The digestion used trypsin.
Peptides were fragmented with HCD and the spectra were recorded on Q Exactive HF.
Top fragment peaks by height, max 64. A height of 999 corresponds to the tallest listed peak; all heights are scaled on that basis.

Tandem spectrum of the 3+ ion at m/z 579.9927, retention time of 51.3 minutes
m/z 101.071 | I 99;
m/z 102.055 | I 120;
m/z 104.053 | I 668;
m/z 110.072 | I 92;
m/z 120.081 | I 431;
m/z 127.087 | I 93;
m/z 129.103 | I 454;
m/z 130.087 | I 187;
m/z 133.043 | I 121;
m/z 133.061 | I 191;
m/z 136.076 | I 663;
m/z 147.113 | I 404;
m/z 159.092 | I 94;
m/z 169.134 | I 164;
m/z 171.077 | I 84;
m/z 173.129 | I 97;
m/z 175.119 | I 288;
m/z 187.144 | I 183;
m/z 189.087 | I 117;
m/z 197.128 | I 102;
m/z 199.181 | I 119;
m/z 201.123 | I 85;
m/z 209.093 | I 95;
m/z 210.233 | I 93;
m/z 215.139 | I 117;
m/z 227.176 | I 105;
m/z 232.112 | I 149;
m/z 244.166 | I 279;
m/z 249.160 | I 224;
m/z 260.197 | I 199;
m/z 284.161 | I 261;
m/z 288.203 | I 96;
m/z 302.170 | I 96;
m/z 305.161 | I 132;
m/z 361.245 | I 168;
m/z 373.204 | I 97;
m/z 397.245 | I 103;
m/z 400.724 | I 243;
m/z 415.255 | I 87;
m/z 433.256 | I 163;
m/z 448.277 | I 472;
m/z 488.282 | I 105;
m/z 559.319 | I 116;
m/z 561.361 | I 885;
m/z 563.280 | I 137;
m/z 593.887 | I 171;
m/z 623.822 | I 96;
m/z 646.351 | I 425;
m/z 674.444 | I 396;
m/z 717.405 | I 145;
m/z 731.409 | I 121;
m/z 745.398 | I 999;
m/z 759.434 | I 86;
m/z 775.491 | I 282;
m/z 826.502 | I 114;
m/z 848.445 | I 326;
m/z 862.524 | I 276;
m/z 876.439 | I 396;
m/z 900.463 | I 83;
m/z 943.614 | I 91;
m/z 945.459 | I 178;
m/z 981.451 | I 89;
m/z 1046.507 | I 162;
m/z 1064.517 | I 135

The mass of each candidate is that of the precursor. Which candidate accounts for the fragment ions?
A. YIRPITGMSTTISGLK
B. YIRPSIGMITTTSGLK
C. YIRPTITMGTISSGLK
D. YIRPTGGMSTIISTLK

Answer: D

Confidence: confident
Fragment ions:
- b7, 745.40
- y5, 561.36
- Imm-M, 104.05
- Imm-Y, 136.08
- y4, 448.28
- y1-H2O, 129.10
- y1, 147.11
- b8, 876.44
- y6, 674.44
- a8, 848.45
- y7, 775.49
- y8, 862.52
- internal STI-H2O, 284.16
- a2, 249.16
- y2, 260.20
- y1-NH3, 130.09
- internal TI-CO, 187.14
- b9-H2O, 945.46
- y3, 361.25
- b3, 433.26
- b10-H2O, 1046.51
- a7, 717.41
- b10, 1064.52
- y14^2, 731.41
- internal II-CO, 199.18
- internal ST, 189.09
- internal TI, 215.14
- internal II, 227.18
- y9-H2O^2, 488.28
- internal TI-H2O, 197.13
- internal IS-CO, 173.13
- b7^2, 373.20
- internal STI, 302.17
- internal STII, 415.26
- internal IS, 201.12
- internal ST-H2O, 171.08